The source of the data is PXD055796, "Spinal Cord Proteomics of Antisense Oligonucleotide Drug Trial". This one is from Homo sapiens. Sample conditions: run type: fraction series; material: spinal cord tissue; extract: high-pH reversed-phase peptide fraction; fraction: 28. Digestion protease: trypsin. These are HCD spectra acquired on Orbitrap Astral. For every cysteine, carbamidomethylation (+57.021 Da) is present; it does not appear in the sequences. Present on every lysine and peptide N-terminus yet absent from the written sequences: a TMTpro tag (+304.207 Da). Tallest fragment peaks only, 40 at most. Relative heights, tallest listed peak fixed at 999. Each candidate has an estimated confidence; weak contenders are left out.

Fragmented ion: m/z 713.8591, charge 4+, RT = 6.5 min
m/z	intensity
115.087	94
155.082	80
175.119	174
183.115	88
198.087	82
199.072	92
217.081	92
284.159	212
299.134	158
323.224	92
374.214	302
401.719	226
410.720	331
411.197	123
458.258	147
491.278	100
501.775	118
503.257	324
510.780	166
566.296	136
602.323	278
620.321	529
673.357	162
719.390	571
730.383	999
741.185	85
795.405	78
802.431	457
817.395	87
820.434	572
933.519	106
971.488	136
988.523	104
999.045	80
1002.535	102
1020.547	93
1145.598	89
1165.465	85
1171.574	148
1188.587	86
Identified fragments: 175.119 y1, 374.214 y4, 503.257 y5, 602.323 y6, 673.357 y7, 730.383 y8, 988.523 y10, 1188.587 y12, 491.278 b2, 620.321 b3, 719.390 b4, 820.434 b5, 933.519 b6, 1020.547 b7, 971.488 y10-NH3, 1171.574 y12-NH3, 802.431 b5-H2O, 1002.535 b7-H2O, 199.072 internal SE-H2O, 217.081 internal SE
ID: ADEVTLSEAGSTAGAAETR[Deamidated]GAVEGAAR
Confidence in the match: fairly confident, 90%
Alternative assignments: nothing close
Theoretical neutral mass: 2851.4120 Da; Cleavages seen: 14 of 26; From protein: Paralemmin-1 (PALM, O75781); Residues the ladder does not order: A1-D2, E8-A15, A16-E17, T18-R19, G24-A26